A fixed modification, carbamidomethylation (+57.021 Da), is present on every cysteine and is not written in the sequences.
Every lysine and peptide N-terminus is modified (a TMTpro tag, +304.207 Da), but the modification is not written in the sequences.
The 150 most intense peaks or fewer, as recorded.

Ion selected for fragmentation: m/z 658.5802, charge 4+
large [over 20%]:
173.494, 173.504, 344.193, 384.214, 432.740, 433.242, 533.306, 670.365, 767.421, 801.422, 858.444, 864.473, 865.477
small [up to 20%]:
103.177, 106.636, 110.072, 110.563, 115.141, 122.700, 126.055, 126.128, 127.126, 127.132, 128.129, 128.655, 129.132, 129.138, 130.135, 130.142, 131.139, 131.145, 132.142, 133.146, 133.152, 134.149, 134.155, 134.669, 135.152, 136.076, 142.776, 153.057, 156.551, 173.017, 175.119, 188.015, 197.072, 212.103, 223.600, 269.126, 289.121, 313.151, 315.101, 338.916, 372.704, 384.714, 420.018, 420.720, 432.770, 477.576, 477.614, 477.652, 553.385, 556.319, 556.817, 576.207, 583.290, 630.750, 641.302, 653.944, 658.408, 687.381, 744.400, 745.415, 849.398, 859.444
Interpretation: GGGGPGGGGPGGGGASGGPSQPPGGGGPGIR
Match confidence: high, 90%
Other candidates: -
Modified residues: only the fixed ones
Chemical formula: C102[13C]7H172N36[15N]2O38
Error: +1.8 ppm
Bonds covered: 10 of 30
Source protein: Far upstream element-binding protein 2 (Khsrp, Q3U0V1)
Residues: 41-71
Species: Mus musculus
Residues whose order the peaks leave open: G1-G4, P5-G6, P10-Q21, G26-I30
Peak assignments: y1 (175.119) | y6 (556.319) | y8 (670.365) | y9 (767.421) | y9++ (384.214) | y10 (864.473) | y10++ (432.740) | b4 (533.306) | b6 (687.381) | b7 (744.400) | b8 (801.422) | b9 (858.444) | internal GGP (212.103) | internal GGGP (269.126) | internal PSQ (313.151) | reporter ion (126.128) | reporter ion (127.126) | reporter ion (127.132) | reporter ion (128.129) | reporter ion (129.132) | reporter ion (129.138) | reporter ion (130.135) | reporter ion (130.142) | reporter ion (131.139) | reporter ion (131.145) | reporter ion (132.142) | reporter ion (133.146) | reporter ion (133.152) | reporter ion (134.149) | reporter ion (134.155) | reporter ion (135.152) | y9++ iso1 (384.714) | y10++ iso1 (433.242) | b9 iso1 (859.444) | y10 iso1 (865.477)

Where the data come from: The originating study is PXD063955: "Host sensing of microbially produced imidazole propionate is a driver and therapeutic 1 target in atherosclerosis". The material is from Mus musculus. Peptides were produced with trypsin as the protease. Spectra from Orbitrap Fusion, fragmentation method HCD.